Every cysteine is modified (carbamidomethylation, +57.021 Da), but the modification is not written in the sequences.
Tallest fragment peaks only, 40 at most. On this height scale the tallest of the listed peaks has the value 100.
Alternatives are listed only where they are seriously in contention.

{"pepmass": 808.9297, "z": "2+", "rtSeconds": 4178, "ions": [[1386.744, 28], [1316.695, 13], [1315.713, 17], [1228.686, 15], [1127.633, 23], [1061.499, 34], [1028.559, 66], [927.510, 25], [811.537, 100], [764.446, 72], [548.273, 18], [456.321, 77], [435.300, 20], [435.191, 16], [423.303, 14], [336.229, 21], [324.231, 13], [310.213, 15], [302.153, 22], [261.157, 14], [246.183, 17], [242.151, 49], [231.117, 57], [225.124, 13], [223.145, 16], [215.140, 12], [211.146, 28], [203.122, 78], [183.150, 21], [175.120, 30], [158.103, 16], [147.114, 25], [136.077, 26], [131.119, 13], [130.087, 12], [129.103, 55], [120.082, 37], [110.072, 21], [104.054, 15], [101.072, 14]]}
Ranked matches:
1. MVASTVTYPHEILR, 0.99
Mods: none
Chemical formula: C72H117N19O21S
Calculated mass: 1615.8392 Da
Precursor mass error: +3.5 ppm
Explained intensity: 42%
Cleavages seen: 8 of 13
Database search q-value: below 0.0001
Precursor neutral mass: 1615.845 Da
Order not fixed by the main ion series: M1-V2, P9-L13
Interpreted peaks: immonium M (104.054), immonium H (110.072), immonium Y (136.077), y1 (175.120), a2 (203.122), b2 (231.117), b3 (302.153), y6 (764.446), y7 (927.510), y8 (1028.559), y9 (1127.633), y10 (1228.686), y11 (1315.713), y12 (1386.744)

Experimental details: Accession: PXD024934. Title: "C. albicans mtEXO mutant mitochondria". Sample source (organism): Candida albicans. The proteins underwent trypsin digestion. Which instrument and fragmentation? LTQ Orbitrap Elite and HCD.